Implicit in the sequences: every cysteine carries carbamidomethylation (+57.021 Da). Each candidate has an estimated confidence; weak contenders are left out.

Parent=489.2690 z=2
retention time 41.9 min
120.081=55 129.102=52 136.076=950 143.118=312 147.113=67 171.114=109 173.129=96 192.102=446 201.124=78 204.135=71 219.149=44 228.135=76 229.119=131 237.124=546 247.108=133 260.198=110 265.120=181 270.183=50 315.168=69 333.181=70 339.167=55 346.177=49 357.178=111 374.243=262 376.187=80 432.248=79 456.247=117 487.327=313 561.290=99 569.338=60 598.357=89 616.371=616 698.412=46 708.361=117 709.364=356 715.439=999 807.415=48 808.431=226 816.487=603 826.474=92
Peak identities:
147.113  y1 +K
204.135  y2 +G
333.181  y3 +E
432.248  y4 +V
561.290  y5 +E
708.361  y6 +F
171.114  b2 +GI
270.183  b3 +V
129.102  y1-H2O
315.168  y3-H2O
143.118  a2
120.081  immonium F
Potential peptides: {"GIVFEVEGK": "90%"}
Modified residues: none; Formula: C45H72N10O14; Calculated mass: 976.5229 Da; Mass error: +0.5 ppm; Intensity explained: 14%; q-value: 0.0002; Protein match: UPF0173 metal-dependent hydrolase SAV1707 (SAV1707, P67325); Position in protein: 129-137; Measured neutral mass: 976.523 Da; Stretches of unproven order: G1-I2

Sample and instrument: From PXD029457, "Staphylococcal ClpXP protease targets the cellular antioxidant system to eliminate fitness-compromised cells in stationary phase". The sample was prepared from Staphylococcus aureus. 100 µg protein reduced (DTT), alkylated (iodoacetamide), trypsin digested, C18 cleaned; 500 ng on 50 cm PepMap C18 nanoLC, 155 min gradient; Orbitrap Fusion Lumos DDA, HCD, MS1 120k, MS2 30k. The digest was prepared with trypsin. Recorded on Orbitrap Fusion Lumos.